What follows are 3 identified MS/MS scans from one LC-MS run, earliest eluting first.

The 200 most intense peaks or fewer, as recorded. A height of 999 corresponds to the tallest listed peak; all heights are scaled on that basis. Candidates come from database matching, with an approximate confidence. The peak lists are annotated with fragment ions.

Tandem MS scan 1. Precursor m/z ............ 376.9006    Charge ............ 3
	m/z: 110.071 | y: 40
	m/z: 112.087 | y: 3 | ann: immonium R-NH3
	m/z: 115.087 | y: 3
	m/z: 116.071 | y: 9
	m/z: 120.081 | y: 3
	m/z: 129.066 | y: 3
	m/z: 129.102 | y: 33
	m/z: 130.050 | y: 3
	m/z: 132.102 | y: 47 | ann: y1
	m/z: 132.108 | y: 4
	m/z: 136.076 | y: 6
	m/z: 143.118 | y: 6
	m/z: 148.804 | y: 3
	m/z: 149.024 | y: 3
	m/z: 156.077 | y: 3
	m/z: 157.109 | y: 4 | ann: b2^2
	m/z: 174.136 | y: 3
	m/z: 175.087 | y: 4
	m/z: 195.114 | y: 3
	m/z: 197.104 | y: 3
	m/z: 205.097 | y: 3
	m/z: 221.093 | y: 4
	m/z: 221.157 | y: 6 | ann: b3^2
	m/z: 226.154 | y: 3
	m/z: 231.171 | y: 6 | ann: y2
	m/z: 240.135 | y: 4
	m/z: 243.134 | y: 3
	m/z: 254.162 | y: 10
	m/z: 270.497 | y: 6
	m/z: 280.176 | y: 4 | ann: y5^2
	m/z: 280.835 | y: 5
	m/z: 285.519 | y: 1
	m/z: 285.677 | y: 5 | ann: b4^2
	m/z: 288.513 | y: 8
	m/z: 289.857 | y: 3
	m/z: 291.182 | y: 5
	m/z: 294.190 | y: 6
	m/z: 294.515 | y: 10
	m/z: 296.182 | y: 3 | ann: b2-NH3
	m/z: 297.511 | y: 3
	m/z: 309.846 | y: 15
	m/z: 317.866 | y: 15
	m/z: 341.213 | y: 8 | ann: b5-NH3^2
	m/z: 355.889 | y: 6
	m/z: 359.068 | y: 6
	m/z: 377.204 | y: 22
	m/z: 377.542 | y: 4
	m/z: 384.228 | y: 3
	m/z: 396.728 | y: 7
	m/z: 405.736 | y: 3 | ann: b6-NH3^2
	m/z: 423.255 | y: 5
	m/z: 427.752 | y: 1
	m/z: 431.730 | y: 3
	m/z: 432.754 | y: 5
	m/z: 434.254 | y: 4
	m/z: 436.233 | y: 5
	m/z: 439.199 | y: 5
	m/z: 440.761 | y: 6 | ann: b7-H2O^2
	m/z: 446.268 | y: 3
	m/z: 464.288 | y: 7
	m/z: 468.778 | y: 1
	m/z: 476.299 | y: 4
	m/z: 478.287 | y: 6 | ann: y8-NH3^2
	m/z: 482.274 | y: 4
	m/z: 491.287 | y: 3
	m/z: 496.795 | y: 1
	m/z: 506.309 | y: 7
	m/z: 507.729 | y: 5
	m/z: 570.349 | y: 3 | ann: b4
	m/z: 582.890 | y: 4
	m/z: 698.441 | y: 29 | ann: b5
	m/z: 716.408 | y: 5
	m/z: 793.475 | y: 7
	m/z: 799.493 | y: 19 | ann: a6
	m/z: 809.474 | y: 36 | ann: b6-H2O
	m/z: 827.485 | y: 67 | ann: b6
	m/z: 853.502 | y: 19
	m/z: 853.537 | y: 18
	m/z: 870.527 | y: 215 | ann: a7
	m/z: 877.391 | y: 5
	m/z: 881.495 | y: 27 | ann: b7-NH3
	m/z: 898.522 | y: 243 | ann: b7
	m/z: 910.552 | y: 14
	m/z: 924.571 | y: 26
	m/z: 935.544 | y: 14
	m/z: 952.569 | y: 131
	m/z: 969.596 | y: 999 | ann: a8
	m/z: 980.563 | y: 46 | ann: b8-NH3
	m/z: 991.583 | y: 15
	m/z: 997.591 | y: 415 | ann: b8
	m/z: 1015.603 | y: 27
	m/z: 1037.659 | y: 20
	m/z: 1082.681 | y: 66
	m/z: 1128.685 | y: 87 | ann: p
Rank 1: RRKEKEAVL
Confidence: very high
Calculated mass: 1127.6775 Da
Protein's organism: Homo sapiens
Precursor neutral mass: 1127.680 Da
Order not shown by the fragments: none

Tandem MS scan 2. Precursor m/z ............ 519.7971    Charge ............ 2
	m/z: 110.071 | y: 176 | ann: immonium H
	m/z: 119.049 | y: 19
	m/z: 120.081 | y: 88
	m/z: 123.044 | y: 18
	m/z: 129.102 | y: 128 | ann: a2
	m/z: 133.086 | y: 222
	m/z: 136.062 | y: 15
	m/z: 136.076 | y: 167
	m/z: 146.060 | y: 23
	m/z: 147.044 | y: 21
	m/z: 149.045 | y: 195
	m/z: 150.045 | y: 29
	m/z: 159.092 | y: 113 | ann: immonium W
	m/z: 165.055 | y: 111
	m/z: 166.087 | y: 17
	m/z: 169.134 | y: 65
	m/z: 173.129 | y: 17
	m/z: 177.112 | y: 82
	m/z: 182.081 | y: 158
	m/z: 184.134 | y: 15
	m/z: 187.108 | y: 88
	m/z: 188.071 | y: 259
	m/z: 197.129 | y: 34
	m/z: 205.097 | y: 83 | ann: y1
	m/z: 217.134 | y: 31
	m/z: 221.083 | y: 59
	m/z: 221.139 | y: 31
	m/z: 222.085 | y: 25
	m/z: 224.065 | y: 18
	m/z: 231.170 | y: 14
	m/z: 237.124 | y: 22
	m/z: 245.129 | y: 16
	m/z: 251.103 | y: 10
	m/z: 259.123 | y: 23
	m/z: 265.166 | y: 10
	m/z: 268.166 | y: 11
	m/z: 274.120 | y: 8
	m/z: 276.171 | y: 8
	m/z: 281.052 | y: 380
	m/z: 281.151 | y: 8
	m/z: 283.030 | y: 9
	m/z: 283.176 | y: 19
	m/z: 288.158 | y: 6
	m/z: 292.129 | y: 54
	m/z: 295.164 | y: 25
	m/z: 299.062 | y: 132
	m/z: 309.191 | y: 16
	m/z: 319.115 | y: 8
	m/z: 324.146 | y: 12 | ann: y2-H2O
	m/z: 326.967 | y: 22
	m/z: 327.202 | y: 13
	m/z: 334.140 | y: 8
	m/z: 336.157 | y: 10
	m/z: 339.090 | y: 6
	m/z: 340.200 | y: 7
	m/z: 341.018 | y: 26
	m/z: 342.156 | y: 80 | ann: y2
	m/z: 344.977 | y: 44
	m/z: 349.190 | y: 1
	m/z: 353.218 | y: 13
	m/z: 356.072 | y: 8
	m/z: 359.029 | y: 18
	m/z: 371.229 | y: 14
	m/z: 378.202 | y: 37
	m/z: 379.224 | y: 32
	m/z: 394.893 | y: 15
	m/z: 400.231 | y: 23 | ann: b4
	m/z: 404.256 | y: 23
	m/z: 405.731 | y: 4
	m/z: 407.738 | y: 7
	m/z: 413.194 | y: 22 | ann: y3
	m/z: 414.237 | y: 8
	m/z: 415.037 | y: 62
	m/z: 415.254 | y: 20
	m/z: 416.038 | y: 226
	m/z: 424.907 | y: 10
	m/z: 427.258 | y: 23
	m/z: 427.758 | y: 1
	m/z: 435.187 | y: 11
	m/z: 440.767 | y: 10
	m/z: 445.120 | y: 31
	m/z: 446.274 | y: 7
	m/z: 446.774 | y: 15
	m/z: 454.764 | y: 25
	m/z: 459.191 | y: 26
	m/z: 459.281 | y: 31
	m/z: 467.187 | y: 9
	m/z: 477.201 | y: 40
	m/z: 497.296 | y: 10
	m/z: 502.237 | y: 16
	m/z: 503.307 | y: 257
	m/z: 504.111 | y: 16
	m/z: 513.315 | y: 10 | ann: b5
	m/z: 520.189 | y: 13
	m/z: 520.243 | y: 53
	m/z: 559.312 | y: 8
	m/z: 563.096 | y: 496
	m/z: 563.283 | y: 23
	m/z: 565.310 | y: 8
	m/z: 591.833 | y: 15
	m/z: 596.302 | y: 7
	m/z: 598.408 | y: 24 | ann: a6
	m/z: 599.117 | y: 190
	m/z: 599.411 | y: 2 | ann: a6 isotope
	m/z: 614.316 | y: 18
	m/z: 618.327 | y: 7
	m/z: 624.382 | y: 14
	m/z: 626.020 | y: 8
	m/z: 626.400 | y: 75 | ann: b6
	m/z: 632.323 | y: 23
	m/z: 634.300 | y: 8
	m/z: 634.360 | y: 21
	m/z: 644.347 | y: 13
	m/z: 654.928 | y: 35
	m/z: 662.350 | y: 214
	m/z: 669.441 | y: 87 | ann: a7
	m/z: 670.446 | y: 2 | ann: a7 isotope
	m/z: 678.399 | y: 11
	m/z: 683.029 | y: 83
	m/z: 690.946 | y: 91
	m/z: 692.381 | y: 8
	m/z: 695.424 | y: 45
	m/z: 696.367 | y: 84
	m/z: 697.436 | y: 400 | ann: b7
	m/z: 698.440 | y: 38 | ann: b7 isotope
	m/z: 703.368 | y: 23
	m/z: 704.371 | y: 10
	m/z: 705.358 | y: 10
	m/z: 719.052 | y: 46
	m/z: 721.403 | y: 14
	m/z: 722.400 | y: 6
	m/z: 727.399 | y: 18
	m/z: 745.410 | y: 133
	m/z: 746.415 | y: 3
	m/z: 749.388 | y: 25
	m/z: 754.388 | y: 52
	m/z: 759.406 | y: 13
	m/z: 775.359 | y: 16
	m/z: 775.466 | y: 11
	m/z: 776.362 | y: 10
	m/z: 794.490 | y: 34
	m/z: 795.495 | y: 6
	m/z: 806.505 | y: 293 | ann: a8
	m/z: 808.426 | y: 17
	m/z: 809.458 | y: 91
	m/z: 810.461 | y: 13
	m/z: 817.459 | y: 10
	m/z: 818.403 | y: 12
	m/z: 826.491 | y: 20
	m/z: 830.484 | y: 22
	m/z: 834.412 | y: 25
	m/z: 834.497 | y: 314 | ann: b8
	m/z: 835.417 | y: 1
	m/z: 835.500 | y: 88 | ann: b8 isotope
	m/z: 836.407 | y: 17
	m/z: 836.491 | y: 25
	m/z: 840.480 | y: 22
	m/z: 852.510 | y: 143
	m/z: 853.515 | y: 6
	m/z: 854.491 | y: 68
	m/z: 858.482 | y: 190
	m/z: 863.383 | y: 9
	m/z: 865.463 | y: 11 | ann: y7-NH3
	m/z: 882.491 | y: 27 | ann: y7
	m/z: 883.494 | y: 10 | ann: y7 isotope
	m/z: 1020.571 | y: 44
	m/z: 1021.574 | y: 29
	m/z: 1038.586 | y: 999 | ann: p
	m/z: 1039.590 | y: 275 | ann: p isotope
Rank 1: GVSRILAHW
Confidence: very high
Calculated mass: 1037.5770 Da
Protein's organism: Homo sapiens
Precursor neutral mass: 1037.580 Da
Order not shown by the fragments: G1-V2, S3-R4

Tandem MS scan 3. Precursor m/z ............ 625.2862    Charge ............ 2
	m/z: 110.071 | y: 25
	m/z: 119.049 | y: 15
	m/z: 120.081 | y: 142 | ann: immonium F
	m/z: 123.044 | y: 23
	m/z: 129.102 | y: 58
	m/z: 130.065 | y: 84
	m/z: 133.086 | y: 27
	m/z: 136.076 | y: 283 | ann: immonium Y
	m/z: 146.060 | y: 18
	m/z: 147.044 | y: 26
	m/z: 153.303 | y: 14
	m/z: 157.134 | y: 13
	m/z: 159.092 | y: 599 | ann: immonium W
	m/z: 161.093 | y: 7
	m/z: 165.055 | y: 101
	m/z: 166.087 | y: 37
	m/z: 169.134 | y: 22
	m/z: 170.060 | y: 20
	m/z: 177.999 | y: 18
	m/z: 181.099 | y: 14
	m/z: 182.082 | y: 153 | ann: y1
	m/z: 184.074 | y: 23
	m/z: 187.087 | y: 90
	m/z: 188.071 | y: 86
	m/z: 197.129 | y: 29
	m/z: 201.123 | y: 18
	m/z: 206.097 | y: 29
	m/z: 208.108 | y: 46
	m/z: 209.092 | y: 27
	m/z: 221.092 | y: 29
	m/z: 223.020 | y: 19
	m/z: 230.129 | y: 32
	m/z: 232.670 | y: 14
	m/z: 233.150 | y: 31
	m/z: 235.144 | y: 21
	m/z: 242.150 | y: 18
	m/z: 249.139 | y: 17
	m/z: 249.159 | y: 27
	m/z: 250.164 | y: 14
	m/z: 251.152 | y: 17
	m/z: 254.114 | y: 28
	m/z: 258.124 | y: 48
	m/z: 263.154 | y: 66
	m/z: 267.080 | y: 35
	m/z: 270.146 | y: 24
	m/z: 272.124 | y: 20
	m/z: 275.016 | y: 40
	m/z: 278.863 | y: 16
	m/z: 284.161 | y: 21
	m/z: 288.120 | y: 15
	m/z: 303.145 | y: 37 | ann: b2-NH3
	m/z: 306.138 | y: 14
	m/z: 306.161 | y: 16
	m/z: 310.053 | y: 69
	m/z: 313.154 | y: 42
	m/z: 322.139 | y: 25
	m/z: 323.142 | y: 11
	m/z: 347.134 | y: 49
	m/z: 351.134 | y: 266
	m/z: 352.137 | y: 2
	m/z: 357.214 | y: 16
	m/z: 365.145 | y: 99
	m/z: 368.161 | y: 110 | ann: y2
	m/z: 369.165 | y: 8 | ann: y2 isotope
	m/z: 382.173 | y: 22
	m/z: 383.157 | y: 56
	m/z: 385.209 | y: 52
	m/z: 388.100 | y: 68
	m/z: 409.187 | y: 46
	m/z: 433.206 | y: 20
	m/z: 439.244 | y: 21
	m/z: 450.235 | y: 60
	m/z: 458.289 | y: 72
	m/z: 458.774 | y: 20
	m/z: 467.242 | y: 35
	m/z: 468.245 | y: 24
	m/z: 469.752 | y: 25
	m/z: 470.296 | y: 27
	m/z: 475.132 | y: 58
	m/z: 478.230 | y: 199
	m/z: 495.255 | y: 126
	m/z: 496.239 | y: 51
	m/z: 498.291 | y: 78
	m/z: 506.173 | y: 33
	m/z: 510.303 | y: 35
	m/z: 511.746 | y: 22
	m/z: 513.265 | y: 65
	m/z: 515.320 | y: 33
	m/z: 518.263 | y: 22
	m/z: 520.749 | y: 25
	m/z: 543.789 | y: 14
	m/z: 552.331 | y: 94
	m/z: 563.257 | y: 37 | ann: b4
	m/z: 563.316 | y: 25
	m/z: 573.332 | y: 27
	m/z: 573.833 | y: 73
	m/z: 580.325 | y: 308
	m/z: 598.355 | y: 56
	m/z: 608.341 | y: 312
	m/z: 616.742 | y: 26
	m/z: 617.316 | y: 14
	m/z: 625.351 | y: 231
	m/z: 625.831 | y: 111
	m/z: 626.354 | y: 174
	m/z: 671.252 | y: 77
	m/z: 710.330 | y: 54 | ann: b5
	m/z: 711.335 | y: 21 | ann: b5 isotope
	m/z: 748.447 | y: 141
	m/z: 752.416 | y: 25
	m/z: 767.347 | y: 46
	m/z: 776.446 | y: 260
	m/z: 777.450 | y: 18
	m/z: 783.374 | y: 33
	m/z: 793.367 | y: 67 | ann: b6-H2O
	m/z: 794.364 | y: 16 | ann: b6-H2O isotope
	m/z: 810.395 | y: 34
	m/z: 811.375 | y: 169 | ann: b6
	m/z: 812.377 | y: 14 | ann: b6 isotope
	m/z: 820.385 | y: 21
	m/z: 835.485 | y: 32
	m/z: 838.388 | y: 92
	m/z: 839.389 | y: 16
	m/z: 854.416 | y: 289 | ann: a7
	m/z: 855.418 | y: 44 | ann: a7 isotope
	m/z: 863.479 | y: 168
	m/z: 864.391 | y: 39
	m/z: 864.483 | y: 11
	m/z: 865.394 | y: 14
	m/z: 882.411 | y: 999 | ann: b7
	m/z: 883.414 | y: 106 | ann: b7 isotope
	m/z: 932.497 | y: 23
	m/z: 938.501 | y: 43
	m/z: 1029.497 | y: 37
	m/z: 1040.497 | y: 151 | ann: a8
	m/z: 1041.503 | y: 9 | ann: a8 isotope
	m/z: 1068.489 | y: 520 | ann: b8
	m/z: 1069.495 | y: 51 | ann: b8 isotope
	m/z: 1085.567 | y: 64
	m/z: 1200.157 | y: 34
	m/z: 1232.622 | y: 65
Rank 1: YRNEFTAWY
Confidence: very high
Calculated mass: 1248.5564 Da
Protein's organism: Homo sapiens
Precursor neutral mass: 1248.558 Da
Order not shown by the fragments: Y1-E4

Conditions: The biological source of the sample is Homo sapiens. Enzyme: none (no digestion step). Analysis was carried out on Orbitrap Ascend.